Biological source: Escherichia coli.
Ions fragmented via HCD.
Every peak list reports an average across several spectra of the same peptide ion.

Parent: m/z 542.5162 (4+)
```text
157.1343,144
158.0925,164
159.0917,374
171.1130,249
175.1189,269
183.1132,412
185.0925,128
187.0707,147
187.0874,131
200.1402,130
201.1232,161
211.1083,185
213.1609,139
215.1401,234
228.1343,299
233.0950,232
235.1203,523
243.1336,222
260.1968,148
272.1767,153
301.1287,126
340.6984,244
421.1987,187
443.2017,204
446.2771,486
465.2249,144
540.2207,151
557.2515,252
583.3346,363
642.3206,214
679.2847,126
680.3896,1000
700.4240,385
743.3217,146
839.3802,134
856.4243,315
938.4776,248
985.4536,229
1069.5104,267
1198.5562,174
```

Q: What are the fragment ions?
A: y5 = 680.3896, int. PH = 235.1203, y3 = 446.2771, immonium W = 159.0917, y4 = 583.3346, b2 = 228.1343, y8 = 1069.5104, y7 = 938.4776, y5^2 = 340.6984, int. LE-CO = 215.1401, int. LE = 243.1336, int. AYHA = 443.2017, int. PHW = 421.1987, b2-NH3 = 211.1083, y9 = 1198.5562, y2 = 260.1968, b7-NH3 = 839.3802, a2 = 200.1402, int. YH = 301.1287

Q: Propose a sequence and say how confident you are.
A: LNAYHAWLEMEEPHWLK
Estimated confidence: very strong, 99%

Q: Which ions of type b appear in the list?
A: b2.

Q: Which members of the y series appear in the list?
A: y2, y3, y4, y5, y7, y8 and y9.